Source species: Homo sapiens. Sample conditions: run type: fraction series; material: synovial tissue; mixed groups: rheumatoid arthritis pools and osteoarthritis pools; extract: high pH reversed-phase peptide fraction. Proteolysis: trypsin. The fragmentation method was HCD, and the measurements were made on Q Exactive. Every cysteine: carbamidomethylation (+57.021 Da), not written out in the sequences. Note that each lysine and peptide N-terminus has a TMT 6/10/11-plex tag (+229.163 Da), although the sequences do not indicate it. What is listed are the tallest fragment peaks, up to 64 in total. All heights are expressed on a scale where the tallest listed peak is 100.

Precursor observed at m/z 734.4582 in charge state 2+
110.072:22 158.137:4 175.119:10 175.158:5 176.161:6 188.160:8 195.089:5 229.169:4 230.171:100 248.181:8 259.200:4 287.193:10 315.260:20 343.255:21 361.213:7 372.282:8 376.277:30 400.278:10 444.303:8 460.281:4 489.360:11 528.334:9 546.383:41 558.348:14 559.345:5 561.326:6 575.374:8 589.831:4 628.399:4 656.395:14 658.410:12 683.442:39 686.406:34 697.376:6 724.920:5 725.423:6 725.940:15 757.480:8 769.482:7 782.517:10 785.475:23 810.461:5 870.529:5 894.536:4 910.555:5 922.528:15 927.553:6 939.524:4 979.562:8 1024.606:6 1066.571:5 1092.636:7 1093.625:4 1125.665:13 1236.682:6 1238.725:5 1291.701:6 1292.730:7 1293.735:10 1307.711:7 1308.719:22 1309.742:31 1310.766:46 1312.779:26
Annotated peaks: 110.072: imm(H), 195.089: int. HG, 230.171: intact tag, 315.260: a(1)+, 343.255: b(1)+, 376.277: y(1)+, 444.303: b(2)+, 489.360: y(2)+, 546.383: y(3)+, 558.348: b(3)+, 658.410: a(4)+, 683.442: y(4)+, 686.406: b(4)+, 725.940: parent-NH3++, 757.480: a(5)+, 782.517: y(5)+, 785.475: b(5)+, 894.536: a(6)+, 922.528: b(6)+, 979.562: b(7)+, 1024.606: y(7)+, 1092.636: b(8)+, 1125.665: y(8)+
Top candidate: ITNQVHGLK (firm, 99%)
Modifications: only the fixed ones
Molecular formula: C60[13C]8H116N16[15N]2O17
Monoisotopic mass: 1466.8975 Da
Precursor mass error: +3.0 ppm
Matched intensity: 56%
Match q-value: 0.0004
Source protein: 26S proteasome non-ATPase regulatory subunit 7 (PSMD7, P51665)
Species: Homo sapiens
Stretches of unproven order: none